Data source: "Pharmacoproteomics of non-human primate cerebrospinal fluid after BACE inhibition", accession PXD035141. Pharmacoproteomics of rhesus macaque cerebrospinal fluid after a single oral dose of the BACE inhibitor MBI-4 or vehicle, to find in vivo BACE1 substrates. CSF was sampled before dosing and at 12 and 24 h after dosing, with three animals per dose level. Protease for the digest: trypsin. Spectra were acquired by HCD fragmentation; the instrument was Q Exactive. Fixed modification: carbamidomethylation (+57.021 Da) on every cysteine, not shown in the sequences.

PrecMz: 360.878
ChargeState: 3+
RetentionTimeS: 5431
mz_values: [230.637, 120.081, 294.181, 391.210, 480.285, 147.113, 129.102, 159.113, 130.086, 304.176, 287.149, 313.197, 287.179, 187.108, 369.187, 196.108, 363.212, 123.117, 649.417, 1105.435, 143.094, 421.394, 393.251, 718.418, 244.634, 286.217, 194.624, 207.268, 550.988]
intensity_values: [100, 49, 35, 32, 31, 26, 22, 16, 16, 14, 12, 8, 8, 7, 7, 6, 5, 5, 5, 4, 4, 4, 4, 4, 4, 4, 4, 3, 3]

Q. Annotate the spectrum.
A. y1 +K (147.113) | y2 +F (294.181) | y3 +V (393.251) | y4 +S (480.285) | b2 +FR (304.176) | b3 +S (391.210) | b3^2+ (196.108) | b4^2+ +P (244.634) | y1-H2O (129.102) | y1-NH3 (130.086) | b2-NH3 (287.149) | a3 (363.212) | internal SV-CO (159.113) | internal SV (187.108) | imm F (120.081)

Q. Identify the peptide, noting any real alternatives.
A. FRSPLSVFK - confident, 99%

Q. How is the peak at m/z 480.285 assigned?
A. The peak at m/z 480.285 is y4: the last 4 residues (SVFK), charge 1+.